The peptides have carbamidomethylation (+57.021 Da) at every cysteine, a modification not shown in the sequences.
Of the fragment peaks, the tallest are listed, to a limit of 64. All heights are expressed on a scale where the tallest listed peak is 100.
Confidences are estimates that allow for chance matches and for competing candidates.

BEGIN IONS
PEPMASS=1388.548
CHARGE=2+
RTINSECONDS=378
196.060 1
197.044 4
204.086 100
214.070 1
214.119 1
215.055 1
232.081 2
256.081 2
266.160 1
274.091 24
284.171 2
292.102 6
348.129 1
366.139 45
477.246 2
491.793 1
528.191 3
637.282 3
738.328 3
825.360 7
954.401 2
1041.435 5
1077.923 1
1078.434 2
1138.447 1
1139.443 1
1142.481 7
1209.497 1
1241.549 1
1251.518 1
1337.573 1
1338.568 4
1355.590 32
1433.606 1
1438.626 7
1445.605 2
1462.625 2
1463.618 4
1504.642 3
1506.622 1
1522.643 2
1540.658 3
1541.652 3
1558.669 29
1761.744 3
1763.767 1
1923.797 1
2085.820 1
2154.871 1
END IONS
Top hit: NVTSESTCCVAK carrying about 1419 Da of N-glycan of unsettled composition, taking the precursor as the M+1 isotope peak
Reliability: very likely
Competing matches: none in contention
Fragment matches: 204.086 -> HexNAc; 214.119 -> b2; 366.139 -> HexHexNAc; 477.246 -> y4; 528.191 -> Hex2HexNAc; 637.282 -> y5; 738.328 -> y6; 825.360 -> y7; 954.401 -> y8; 1041.435 -> y9; 1138.447 -> b10; 1139.443 -> b10 13C; 1142.481 -> y10; 1209.497 -> b11; 1241.549 -> y11; 1355.590 -> Y0; 1558.669 -> Y1; 1761.744 -> Y2; 1923.797 -> Y3

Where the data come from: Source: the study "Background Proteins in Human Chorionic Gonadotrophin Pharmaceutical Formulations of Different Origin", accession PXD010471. Species sampled: Homo sapiens. enzyme=trypsin. The mass spectrometer used was Q Exactive, with HCD as the fragmentation method.